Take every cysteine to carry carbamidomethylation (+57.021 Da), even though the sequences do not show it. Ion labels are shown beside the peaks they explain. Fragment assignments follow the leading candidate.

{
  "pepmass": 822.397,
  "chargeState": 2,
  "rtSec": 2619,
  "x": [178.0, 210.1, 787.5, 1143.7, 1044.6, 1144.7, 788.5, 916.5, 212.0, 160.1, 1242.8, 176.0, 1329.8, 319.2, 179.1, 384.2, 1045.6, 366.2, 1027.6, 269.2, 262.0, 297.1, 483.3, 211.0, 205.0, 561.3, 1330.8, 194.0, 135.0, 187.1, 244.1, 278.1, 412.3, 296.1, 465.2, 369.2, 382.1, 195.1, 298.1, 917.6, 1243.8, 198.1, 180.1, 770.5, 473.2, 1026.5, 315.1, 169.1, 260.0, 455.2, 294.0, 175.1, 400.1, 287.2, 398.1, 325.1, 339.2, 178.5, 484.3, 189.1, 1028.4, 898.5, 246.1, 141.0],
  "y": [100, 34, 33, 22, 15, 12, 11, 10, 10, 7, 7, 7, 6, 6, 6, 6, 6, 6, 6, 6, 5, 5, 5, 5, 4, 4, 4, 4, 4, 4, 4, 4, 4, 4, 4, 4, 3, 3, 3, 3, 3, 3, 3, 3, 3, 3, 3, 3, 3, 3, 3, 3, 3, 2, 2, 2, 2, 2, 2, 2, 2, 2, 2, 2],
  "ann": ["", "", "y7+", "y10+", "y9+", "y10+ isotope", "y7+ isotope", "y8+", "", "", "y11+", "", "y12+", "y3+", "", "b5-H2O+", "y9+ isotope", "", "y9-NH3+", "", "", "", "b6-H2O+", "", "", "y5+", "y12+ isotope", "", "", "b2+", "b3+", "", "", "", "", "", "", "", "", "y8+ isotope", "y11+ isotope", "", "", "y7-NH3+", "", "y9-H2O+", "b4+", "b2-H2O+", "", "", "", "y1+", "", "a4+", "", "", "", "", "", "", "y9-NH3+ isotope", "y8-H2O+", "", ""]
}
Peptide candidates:
1) EGGASVVQEPELEGSR: 0.99
Modified residues: none
Formula: C67H110N20O28
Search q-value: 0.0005
Neutral mass: 1642.779 Da

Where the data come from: Peptides were generated by digestion with trypsin. Tandem mass spectra were obtained by HCD. Fragment m/z values are accurate only to about 0.5.